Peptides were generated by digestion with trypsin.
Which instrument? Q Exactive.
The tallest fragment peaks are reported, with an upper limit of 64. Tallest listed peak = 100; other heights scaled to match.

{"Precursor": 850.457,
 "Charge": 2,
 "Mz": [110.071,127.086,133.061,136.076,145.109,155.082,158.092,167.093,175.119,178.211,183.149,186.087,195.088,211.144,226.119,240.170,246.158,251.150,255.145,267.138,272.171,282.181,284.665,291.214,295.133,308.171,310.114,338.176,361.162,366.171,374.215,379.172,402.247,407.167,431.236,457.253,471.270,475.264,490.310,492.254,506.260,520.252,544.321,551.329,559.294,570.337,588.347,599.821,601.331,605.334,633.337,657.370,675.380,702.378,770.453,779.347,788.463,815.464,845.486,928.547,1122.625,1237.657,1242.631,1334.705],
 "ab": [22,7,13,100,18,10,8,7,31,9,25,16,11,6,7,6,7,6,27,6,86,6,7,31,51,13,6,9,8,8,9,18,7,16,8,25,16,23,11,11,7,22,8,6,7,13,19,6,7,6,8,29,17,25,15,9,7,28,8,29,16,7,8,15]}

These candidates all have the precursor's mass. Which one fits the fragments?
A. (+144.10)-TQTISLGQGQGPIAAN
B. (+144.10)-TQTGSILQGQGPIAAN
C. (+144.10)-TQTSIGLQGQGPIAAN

Option: A; peptide: (+144.10)-TQTISLGQGQGPIAAN. The counts of b and y ions that match are 8 for A, 5 for B and 6 for C.

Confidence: 99%
Labelled peaks:
m/z 133.06: y1
m/z 145.11: cleaved tag
m/z 186.09: y2-18
m/z 246.16: b1
m/z 374.22: b2
m/z 457.25: b3-18
m/z 475.26: b3
m/z 570.34: b4-18
m/z 588.35: b4
m/z 657.37: b5-18
m/z 675.38: b5
m/z 770.45: b6-18
m/z 788.46: b6
m/z 845.49: b7